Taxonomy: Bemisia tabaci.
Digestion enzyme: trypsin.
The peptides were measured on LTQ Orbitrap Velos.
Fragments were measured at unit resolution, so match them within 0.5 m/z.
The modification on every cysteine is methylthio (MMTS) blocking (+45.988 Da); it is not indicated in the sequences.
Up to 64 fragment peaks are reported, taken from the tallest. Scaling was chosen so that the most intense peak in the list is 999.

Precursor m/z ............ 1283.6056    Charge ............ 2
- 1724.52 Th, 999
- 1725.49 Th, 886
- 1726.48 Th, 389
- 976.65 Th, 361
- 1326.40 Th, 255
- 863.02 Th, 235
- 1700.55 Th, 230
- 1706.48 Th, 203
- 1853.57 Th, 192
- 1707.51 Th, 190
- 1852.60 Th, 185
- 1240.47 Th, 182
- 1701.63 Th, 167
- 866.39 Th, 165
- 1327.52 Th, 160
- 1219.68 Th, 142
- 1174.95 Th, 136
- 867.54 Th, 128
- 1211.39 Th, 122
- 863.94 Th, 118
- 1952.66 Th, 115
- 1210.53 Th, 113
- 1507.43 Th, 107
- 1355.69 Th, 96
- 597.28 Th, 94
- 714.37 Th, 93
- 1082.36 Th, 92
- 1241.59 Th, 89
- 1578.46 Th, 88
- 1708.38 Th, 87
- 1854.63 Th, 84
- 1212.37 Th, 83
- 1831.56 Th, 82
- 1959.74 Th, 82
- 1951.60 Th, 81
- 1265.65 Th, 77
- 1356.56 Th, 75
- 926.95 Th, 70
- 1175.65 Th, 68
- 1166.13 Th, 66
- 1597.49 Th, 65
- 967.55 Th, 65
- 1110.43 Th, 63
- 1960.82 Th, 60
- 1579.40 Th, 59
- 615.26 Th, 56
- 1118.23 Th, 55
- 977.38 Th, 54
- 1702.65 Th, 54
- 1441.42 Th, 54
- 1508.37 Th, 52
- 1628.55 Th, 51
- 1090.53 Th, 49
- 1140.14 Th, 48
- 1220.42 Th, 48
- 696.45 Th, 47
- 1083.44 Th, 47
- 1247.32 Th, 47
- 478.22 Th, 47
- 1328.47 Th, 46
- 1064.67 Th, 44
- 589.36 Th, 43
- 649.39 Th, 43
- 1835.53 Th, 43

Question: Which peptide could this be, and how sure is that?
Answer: SSIVLDVKPWDDETDMKEMEAK
Reliability: confident

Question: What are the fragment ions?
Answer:
1724.52 → y14+
1725.49 → y14+ isotope
976.65 → y16++
1326.40 → y11+
863.02 → y14++
1700.55 → b15+
1706.48 → y14-H2O+
1853.57 → y15+ isotope
1852.60 → y15+
1240.47 → b11+
1701.63 → b15+ isotope
866.39 → y7+
1327.52 → y11+ isotope
1174.95 → b20++
1211.39 → y10+
1952.66 → y16+ isotope
1210.53 → b21++
597.28 → b6-H2O+
714.37 → b7+
1082.36 → y9+
1241.59 → b11+ isotope
1212.37 → y10+ isotope
1831.56 → b16+
1959.74 → b17+
1951.60 → y16+
926.95 → y15++
1110.43 → b19++
1960.82 → b17+ isotope
615.26 → b6+
1441.42 → y12+
1090.53 → y18++
1140.14 → y19++
1083.44 → y9+ isotope
478.22 → y4+

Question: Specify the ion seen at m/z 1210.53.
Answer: The ion at m/z 1210.53 is b21++, corresponding to the first 21 residues (SSIVLDVKPWDDETDMKEMEA), charge 2+.

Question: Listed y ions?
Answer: y4, y7, y9, y10, y11, y12, y14, y15, y16, y18 and y19.